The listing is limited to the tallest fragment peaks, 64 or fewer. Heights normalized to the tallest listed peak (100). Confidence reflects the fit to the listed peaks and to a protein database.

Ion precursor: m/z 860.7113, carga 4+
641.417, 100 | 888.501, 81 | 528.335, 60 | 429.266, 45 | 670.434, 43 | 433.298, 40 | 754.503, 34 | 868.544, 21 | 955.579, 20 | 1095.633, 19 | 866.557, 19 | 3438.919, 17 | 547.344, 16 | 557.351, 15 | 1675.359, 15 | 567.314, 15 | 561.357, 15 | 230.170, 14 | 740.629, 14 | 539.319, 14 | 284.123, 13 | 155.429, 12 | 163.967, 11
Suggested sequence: (tmt)-AQVILGGSSAPGEGLLVNTWTGDVPETQGK(tmt) - fairly high
Chemical formula: C146[13C]8H249N37[15N]2O49
Monoisotopic mass: 3438.8400 Da
Explained intensity: 73%
Bonds covered: 9 of 29
Precursor neutral mass: 3438.816 Da
Cleavage: one end was not made by the enzyme
Order not shown by the fragments: A1-Q2, S9-V24, P25-T27, G29-K30
Annotated peaks:
641.417, 100 = b4 | 888.501, 81 = y6 | 528.335, 60 = b3 | 429.266, 45 = b2 | 670.434, 43 = n/a | 433.298, 40 = y2 | 754.503, 34 = b5 | 868.544, 21 = b7 | 955.579, 20 = b8 | 1095.633, 19 = b10-H2O | 866.557, 19 = n/a | 3438.919, 17 = n/a | 547.344, 16 = n/a | 557.351, 15 = n/a | 1675.359, 15 = n/a | 567.314, 15 = int. PGEGLL | 561.357, 15 = y3 | 230.170, 14 = tag ion | 740.629, 14 = n/a | 539.319, 14 = n/a | 284.123, 13 = int. PGE | 155.429, 12 = n/a | 163.967, 11 = n/a

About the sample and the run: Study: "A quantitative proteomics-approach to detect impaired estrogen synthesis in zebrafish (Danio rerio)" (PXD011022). The sample was obtained from Danio rerio. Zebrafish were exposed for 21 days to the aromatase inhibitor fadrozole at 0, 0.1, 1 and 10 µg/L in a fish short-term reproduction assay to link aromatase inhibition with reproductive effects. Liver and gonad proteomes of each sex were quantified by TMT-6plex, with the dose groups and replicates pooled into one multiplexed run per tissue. The proteins had been digested by trypsin. The instrument was Q Exactive.